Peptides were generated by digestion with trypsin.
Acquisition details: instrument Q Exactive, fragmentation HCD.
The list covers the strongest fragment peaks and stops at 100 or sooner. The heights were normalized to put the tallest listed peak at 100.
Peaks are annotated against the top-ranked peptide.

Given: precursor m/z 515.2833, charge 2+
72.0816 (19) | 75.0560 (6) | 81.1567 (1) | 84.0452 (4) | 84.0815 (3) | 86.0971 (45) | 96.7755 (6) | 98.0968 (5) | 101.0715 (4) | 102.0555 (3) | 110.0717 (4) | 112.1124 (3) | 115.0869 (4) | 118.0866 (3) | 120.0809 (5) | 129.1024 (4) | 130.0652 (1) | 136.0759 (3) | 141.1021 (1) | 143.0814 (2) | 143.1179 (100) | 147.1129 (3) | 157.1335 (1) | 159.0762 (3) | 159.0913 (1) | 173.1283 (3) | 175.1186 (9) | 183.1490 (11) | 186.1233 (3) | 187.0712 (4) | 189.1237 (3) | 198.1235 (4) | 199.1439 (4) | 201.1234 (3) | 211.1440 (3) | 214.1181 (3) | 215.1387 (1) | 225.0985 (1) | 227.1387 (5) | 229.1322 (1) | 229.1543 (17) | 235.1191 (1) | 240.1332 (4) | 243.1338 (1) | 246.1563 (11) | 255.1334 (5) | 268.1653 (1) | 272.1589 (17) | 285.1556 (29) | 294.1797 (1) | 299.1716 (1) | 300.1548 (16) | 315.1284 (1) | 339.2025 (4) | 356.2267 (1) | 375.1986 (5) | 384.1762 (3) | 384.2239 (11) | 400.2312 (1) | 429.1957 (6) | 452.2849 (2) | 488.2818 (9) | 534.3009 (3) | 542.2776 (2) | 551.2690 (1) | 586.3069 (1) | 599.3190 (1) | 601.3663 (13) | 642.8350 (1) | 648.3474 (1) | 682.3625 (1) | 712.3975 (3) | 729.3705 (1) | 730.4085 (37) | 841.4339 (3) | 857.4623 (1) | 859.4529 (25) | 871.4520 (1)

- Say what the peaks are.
  84.05	Imm-E-H2O
86.10	Imm-L/I
102.06	Imm-E
143.12	a1
175.12	y1
215.14	internal-EL-CO
229.13	y2-NH3
243.13	internal-EL
246.16	y2
272.16	a2
300.15	b2
375.20	y3
429.20	b3
488.28	y4
542.28	b4
601.37	y5
712.40	y6-H2O
730.41	y6
841.43	y7-H2O
859.45	y7

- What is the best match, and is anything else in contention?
    [Carbamidomethyl]-IEELLEAR (confidence 85%)

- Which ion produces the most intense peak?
  m/z 143.1179 represents a1, namely the first residue (I), charge 1+, minus CO.

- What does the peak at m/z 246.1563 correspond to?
  It is y2 at m/z 246.1563: the last 2 residues (AR), charge 1+.